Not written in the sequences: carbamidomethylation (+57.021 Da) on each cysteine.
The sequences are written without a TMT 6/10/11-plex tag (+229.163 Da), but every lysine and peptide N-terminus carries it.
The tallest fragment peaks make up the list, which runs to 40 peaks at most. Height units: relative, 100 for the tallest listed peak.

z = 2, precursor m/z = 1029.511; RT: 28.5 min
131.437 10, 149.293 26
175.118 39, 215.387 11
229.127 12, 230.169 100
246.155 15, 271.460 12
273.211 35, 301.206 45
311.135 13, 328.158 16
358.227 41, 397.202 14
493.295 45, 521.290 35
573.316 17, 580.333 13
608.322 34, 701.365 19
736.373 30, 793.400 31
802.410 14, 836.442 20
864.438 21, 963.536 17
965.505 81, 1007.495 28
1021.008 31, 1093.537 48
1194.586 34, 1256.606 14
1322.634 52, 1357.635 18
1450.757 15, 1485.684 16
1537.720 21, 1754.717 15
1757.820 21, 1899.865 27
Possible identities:
* AGYSQGATQYTQAQQAR - 0.99
Modified residues: only the fixed ones; Chemical formula: C84[13C]4H137N26[15N]O30; Matched intensity: 73%; Source protein: Zinc finger RNA-binding protein (Zfr, O88532); Protein positions: 192-208; Organism: Mus musculus; Neutral mass: 2057.007 Da
What each peak is: y1 = 175.118; y2-NH3 = 229.127; whole tag = 230.169; y2 = 246.155; a1 = 273.211; b1 = 301.206; internal-QAQ = 328.158; b2 = 358.227; a3 = 493.295; b3 = 521.290; y5 = 573.316; b4 = 608.322; y6 = 701.365; b5 = 736.373; b6 = 793.400; y7 = 802.410; a7 = 836.442; b7 = 864.438; parent-NH3 2+ = 1021.008; b9 = 1093.537; y10 = 1194.586; b10 = 1256.606; y12 = 1322.634; b11 = 1357.635; y14 = 1537.720; y16 = 1757.820

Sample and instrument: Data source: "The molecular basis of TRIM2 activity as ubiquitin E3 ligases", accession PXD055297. The study covers Homo sapiens and Mus musculus. Sample details: method: TMT isobaric labelling, high pH reversed-phase fractionation, nanoLC-MS/MS DDA; fraction: fraction 7. Digestion enzyme: trypsin. Acquired with HCD fragmentation.